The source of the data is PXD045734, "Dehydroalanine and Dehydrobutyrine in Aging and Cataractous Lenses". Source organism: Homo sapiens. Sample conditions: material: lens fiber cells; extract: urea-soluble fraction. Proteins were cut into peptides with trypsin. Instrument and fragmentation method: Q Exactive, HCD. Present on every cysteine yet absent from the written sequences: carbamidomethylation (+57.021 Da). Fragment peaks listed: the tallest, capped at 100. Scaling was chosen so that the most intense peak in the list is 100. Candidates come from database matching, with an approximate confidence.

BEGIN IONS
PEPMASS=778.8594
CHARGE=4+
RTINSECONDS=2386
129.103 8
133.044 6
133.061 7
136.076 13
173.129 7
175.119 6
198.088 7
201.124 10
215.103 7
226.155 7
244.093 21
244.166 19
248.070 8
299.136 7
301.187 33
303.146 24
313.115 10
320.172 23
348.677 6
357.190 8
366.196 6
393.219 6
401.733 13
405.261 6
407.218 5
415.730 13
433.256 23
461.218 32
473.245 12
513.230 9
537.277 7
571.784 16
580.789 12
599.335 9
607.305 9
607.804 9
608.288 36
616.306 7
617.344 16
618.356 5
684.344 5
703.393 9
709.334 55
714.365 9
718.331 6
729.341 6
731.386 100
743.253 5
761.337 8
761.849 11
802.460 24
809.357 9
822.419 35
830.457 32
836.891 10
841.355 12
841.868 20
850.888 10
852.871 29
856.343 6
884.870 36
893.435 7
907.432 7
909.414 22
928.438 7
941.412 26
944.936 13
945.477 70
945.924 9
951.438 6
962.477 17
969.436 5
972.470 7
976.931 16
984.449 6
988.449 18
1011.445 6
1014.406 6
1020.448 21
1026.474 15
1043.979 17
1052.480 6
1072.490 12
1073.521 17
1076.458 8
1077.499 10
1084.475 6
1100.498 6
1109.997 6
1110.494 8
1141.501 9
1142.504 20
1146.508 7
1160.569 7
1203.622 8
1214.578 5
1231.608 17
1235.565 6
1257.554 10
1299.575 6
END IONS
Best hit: no confident match
Observed mass: 3111.408 Da